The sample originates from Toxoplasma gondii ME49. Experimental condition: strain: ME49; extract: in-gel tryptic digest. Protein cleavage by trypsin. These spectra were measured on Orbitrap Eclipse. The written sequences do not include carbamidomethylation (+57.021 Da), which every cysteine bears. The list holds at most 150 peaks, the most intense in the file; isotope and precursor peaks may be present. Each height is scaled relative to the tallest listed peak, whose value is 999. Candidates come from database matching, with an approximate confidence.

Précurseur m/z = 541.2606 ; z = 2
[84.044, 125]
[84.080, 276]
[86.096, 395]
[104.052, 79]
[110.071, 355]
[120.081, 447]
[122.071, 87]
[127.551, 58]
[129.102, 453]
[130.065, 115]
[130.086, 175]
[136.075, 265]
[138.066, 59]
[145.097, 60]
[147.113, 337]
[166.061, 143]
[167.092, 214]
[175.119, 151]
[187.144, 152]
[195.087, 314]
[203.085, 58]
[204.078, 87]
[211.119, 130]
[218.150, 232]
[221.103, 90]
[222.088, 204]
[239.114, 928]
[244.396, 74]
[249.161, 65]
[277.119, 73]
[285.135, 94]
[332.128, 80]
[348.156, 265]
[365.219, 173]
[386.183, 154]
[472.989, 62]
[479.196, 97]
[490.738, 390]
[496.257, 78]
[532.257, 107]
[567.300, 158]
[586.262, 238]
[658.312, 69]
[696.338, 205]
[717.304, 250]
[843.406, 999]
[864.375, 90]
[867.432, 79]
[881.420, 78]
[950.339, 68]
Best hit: THFEAMFAK (99%)
Modified residues: none; Molecular formula: C50H72N12O13S; Mass error: +0.4 ppm; Matched intensity: 72%; Cleavages seen: 8 of 8; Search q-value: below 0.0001
Assigned peaks: 147.113 is y1 | 218.150 is y2 | 365.219 is y3 | 496.257 is y4 | 567.300 is y5 | 696.338 is y6 | 843.406 is y7 | 490.738 is y8^2+ | 239.114 is b2 | 386.183 is b3 | 586.262 is b5 | 717.304 is b6 | 864.375 is b7 | 129.102 is y1-H2O | 130.086 is y1-NH3 | 221.103 is b2-H2O | 211.119 is a2 | 532.257 is precursor-H2O^2+ | 203.085 is internal AM | 277.119 is internal FE | 285.135 is internal HF | 332.128 is internal EAM | 348.156 is internal FEA | 479.196 is internal FEAM | 84.044 is imm. E-H2O | 84.080 is imm. K-NH3 | 104.052 is imm. M | 110.071 is imm. H | 120.081 is imm. F